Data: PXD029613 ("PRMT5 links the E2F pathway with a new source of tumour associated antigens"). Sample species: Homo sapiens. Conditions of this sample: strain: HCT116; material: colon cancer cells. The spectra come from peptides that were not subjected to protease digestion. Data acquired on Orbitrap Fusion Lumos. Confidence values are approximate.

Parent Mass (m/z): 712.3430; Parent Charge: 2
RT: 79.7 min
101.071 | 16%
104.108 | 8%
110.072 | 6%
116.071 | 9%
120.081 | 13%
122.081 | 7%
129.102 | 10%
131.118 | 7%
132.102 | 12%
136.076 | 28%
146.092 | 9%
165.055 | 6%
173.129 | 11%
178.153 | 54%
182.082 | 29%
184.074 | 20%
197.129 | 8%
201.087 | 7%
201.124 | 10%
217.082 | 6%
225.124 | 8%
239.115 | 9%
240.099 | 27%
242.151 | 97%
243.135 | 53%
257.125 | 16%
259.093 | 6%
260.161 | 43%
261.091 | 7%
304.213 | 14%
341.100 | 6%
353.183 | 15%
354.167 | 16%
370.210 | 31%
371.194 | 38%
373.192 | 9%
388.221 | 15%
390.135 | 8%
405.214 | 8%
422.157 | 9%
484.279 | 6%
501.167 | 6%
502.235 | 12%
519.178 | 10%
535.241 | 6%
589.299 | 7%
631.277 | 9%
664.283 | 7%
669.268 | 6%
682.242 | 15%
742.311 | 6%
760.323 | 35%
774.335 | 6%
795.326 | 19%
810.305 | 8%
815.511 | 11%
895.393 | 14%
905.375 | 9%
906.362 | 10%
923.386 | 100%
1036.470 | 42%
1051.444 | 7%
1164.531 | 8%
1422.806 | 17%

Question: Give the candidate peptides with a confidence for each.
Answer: {"LQMEEEYIQQL": 0.99}

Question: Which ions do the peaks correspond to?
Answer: [(101.071, "immonium Q"), (132.102, "y1"), (136.076, "immonium Y"), (225.124, "b2-NH3"), (242.151, "b2"), (243.135, "y2-NH3"), (257.125, "int. QQ"), (259.093, "int. EE"), (260.161, "y2"), (261.091, "int. ME"), (370.210, "y3-H2O"), (371.194, "y3-NH3"), (373.192, "b3"), (388.221, "y3"), (390.135, "int. MEE"), (405.214, "int. YIQ"), (422.157, "int. EEY"), (484.279, "y4-NH3"), (502.235, "b4"), (519.178, "int. MEEE"), (535.241, "int. EEYI"), (631.277, "b5"), (742.311, "b6-H2O"), (760.323, "b6"), (895.393, "a7"), (905.375, "b7-H2O"), (906.362, "b7-NH3"), (923.386, "b7"), (1036.470, "b8"), (1164.531, "b9")]

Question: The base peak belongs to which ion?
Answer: That peak, m/z 923.386, is b7: the first 7 residues (LQMEEEY), charge 1+.

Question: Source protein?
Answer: T-complex protein 1 subunit gamma (CCT3, P49368), residues 268 to 278.

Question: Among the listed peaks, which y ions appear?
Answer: y1, y2 and y3.

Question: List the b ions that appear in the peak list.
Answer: b2, b3, b4, b5, b6, b7, b8 and b9.